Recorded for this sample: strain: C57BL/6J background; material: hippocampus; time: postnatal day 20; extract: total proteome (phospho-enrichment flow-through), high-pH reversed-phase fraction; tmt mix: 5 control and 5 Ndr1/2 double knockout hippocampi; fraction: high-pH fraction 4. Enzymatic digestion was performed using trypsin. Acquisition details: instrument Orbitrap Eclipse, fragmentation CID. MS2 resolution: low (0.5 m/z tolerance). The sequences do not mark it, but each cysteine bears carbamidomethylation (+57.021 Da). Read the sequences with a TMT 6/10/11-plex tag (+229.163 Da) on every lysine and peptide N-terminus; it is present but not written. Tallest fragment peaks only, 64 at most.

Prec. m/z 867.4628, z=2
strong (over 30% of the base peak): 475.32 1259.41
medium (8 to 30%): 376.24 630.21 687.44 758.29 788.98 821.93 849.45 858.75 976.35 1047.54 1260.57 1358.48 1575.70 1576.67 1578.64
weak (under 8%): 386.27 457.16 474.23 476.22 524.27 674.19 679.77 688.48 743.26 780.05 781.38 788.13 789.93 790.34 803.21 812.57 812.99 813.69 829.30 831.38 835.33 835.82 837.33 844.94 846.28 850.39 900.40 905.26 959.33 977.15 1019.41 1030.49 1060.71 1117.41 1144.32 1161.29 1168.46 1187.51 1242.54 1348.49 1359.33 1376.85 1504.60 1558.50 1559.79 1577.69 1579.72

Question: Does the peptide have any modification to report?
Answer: No, nothing to report.

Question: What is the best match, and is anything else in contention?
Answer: RACGCAAAPDVK
Conf.: 99%

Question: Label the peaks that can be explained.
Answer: y1 376.24 | y2 475.32 | y4 687.44 | y5 758.29 | y6 829.30 | y7 900.40 | y11 1348.49 | b1 386.27 | b6 905.26 | b7 976.35 | b8 1047.54 | b9 1144.32 | b10 1259.41 | b11 1358.48 | b7-NH3 959.33 | b8-NH3 1030.49 | b10-NH3 1242.54 | a8 1019.41 | b10^2 or y10-H2O^2 630.21 | y2 13C 476.22 | y4 13C 688.48 | b10 13C 1260.57 | b11 13C 1359.33

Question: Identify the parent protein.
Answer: Tenascin (Tnc, Q80YX1), residues 109 to 120.

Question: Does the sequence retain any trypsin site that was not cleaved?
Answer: 1; cleavage was missed after R1.

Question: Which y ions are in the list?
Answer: y1, y2, y4, y5, y6, y7 and y11.